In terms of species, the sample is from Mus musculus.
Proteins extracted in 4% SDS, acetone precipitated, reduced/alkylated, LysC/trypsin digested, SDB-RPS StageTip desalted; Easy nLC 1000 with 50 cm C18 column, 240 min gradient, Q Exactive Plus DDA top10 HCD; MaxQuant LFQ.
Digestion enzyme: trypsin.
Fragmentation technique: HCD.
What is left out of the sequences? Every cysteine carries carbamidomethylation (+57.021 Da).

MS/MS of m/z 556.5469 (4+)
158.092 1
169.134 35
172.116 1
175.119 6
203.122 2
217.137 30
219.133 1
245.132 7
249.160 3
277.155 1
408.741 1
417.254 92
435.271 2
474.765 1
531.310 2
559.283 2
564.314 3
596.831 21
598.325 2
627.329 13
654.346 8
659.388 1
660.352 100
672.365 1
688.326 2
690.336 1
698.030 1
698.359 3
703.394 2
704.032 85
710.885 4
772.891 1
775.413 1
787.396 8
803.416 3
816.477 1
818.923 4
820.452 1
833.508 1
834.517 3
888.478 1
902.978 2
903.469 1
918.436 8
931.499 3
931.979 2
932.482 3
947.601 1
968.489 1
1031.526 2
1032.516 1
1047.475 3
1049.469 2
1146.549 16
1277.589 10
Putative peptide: IMVSRSELDMLDIREIFR
Certainty: 99%
Competing matches: none in contention
Mass error: +1.5 ppm; Matched intensity: 78%; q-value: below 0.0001; Observed mass: 2222.158 Da; Order not fixed by the main ion series: I13-R14, I16-F17
Matched peaks: y1-NH3 at 158.09, y1 at 175.12, a2 at 217.14, b2 at 245.13, y6-NH3^2 at 408.74, y6^2 at 417.25, y3 at 435.27, y7^2 at 474.77, y8^2 at 531.31, y4 at 564.31, y9^2 at 596.83, y14^3 at 598.33, y15^3 at 627.33, y10^2 at 654.35, y16^3 at 660.35, y5-NH3 at 703.39, y17^3 at 704.03, y11^2 at 710.89, y12^2 at 775.41, b7 at 803.42, y6-NH3 at 816.48, y13^2 at 818.92, y6 at 833.51, y7-NH3 at 931.50, y15-NH3^2 at 931.98, y15-NH3^2 13C at 932.48, b9 at 1031.53